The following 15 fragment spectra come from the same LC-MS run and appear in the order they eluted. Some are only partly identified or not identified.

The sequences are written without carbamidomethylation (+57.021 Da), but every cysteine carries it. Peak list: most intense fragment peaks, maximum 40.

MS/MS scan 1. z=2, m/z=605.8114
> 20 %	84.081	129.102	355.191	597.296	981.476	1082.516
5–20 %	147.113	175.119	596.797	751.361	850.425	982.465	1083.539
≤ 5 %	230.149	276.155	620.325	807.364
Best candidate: KTMVMSEKEK
Certainty: near certain
Labelled peaks:
84.081 → imm(K-NH3)
129.102 → y1-H2O
147.113 → y1
230.149 → b2
276.155 → y2
596.797 → p-H2O++
597.296 → p-NH3++
620.325 → y5
751.361 → y6
807.364 → b7
850.425 → y7
981.476 → y8
1082.516 → y9

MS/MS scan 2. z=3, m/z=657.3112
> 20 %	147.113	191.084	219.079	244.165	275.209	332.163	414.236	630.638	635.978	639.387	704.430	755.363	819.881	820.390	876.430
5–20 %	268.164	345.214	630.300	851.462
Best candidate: M(+15.99)ALEGKDDNEM(+15.99)GTTAVKK
Certainty: very likely
Labelled peaks:
147.113 → y1
191.084 → a2
219.079 → b2
268.164 → b3-CH4SO
275.209 → y2
332.163 → b3
635.978 → p-CH4SO+++
704.430 → y7
755.363 → y14++
819.881 → y15++
820.390 → y15++ isotope
851.462 → y8
876.430 → y16++

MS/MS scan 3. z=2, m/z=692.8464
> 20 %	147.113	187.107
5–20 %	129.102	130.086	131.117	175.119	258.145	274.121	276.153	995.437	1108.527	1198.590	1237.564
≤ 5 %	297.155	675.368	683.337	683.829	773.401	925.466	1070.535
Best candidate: LCSVAKNPAEQPA
Certainty: very likely
Labelled peaks:
187.107 → y2
258.145 → int(SVA)
274.121 → b2
297.155 → y3-H2O
683.829 → p-H2O++
773.401 → b7
925.466 → y9
1070.535 → b10
1198.590 → b11

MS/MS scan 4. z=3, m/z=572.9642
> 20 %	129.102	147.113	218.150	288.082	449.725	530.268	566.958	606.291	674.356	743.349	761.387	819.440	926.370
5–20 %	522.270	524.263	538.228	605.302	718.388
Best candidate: RVDSFLTHSAEGNRK
Certainty: very likely
Labelled peaks:
129.102 → y1-H2O
147.113 → y1
449.725 → y8++
522.270 → b9++
566.958 → p-H2O+++
605.302 → b5
674.356 → y6
718.388 → b6
761.387 → y7
819.440 → b7

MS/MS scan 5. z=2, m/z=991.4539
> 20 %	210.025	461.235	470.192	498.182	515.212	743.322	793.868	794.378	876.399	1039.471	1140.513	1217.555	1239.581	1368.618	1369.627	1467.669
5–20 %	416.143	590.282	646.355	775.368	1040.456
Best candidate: VNGDEVEVTYTNAEGEQK
Certainty: near certain
Labelled peaks:
416.143 → int(NGDE)
461.235 → y4
498.182 → b5-NH3
515.212 → b5
590.282 → y5
743.322 → b7
775.368 → y7
876.399 → y8
1039.471 → y9
1140.513 → y10
1239.581 → y11
1368.618 → y12
1369.627 → y12 isotope
1467.669 → y13

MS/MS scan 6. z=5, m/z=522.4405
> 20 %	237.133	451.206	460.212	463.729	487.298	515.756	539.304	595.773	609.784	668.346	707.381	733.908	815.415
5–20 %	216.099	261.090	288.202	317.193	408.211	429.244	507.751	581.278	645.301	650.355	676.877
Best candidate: VHNSGHWTIEGAECSQFENHLR
Certainty: near certain
Labelled peaks:
216.099 → int(SQ)
237.133 → b2
288.202 → y2
408.211 → y6++
451.206 → b8-H2O++
460.212 → b8++
463.729 → y7-NH3++
507.751 → b9-H2O++
515.756 → y8++
539.304 → y4
581.278 → b10++
595.773 → y9++
609.784 → b11++
645.301 → b12++
668.346 → y5
815.415 → y6

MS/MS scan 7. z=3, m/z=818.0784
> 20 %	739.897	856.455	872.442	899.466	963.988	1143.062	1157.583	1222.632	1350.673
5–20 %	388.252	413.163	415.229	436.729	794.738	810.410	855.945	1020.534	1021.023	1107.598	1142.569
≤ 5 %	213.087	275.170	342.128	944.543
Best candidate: APDELESPQSIKGEVPGTLEEAR
Certainty: very likely
Labelled peaks:
213.087 → int(PD)
342.128 → int(PDE)
413.163 → b4
436.729 → y8++
855.945 → y16++
872.442 → y8
899.466 → y17++
963.988 → y18++
1020.534 → y19++
1142.569 → y21++
1143.062 → y21++ isotope
1157.583 → y11

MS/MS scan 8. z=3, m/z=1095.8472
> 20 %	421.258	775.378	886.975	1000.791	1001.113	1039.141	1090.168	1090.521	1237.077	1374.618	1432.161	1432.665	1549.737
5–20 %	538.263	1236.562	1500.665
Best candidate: TAIHDFEGEQTYSEKPGHNFALNYDFVR
Certainty: very likely
Labelled peaks:
421.258 → y3
538.263 → b5
775.378 → y13++
1000.791 → y25+++
1090.168 → p-NH3+++
1236.562 → y21++
1237.077 → b22++
1374.618 → y23++
1432.161 → y24++
1432.665 → y24++ isotope
1500.665 → y25++
1549.737 → y13

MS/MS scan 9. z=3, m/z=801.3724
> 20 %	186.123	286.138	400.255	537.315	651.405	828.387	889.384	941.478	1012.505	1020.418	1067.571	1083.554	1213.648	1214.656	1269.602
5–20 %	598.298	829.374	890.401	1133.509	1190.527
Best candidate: GFRYSYDMLGEAALTEHDAQK
Certainty: very likely
Labelled peaks:
598.298 → y5
828.387 → y7
829.374 → b15-H2O++
889.384 → b7
941.478 → y8
1012.505 → y9
1020.418 → b8
1083.554 → y10
1133.509 → b9
1190.527 → b10
1269.602 → y12

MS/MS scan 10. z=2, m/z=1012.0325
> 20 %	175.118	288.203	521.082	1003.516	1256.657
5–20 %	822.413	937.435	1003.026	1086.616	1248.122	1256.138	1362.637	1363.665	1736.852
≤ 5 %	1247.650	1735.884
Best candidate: GNTHLALDDIRESIAELR
Certainty: toss-up
Labelled peaks:
175.118 → y1
288.203 → y2
822.413 → b8
937.435 → b9
1003.026 → p-H2O++
1003.516 → p-NH3++
1086.616 → y9
1735.884 → b16

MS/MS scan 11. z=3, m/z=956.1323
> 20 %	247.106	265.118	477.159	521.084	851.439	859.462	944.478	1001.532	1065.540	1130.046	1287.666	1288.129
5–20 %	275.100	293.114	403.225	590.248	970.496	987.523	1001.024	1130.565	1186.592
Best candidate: EYSDLEEIWASEKAEVQGSAQIQQK
Certainty: very likely
Labelled peaks:
265.118 → a2
275.100 → b2-H2O
293.114 → b2
403.225 → y3
477.159 → b4-H2O
590.248 → b5-H2O
851.439 → y16++
859.462 → y8
944.478 → y17++
970.496 → y9-NH3
987.523 → y9
1001.024 → y18++
1001.532 → y18++ isotope
1065.540 → y19++
1130.046 → y20++
1186.592 → y21++

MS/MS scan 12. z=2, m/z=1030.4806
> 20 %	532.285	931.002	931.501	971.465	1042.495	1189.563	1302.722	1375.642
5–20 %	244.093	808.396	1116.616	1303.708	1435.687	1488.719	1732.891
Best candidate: AEQDQIWFAYFEPYPR
Certainty: very likely
Labelled peaks:
244.093 → int(QD)
532.285 → y4
808.396 → y6
971.465 → y7
1042.495 → y8
1189.563 → y9
1375.642 → y10
1488.719 → y11

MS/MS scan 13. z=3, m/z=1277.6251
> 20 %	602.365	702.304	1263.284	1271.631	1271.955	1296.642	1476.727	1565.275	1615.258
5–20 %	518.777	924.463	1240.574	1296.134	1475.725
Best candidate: MMRPGEPPTKDAAETLFNNLFFSAERYDLSAVGR
Certainty: toss-up
Labelled peaks:
518.777 → y9++
602.365 → y6
702.304 → b6
1240.574 → b11
1271.631 → p-H2O+++
1271.955 → p-NH3+++
1296.134 → y23++
1296.642 → y23++ isotope
1565.275 → y28++
1615.258 → b28++

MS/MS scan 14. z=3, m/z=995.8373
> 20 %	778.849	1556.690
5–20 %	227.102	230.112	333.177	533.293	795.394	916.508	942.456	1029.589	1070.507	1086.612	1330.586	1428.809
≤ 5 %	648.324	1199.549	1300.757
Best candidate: TTSTGKINLLGLTQPEMEQFFDSIGEK selected as M+1
Certainty: very likely
Labelled peaks:
227.102 → int(PE)
230.112 → int(TQ)
333.177 → y3
533.293 → y5
648.324 → y6
778.849 → y13++
795.394 → y7
916.508 → b9
942.456 → y8
1029.589 → b10
1070.507 → y9
1086.612 → b11
1199.549 → y10
1300.757 → b13
1330.586 → y11
1428.809 → b14
1556.690 → y13

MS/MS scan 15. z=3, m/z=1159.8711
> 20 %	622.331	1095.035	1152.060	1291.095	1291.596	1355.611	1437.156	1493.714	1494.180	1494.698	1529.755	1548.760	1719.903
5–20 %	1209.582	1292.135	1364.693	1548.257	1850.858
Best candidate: FDGTALYEYDNPLEGYHQDWNTLIYNLGR
Certainty: very likely
Labelled peaks:
622.331 → y5
1095.035 → y18++
1152.060 → y19++
1209.582 → y20++
1291.095 → y21++
1291.596 → y21++ isotope
1355.611 → y22++
1364.693 → y11
1437.156 → y23++
1493.714 → y24++

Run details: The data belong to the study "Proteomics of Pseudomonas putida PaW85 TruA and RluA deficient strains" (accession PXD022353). The sample derives from Pseudomonas putida KT2440. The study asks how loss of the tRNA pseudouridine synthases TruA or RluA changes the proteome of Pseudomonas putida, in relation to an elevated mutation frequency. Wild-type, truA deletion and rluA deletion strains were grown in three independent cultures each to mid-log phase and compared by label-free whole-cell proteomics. Conditions of this sample: strain: PaW85 (KT2440 isogenic); material: whole cells; genotype: truA deletion; medium: M9 glucose + casamino acids; time: mid-log phase. enzyme=trypsin. Spectra from LTQ Orbitrap XL.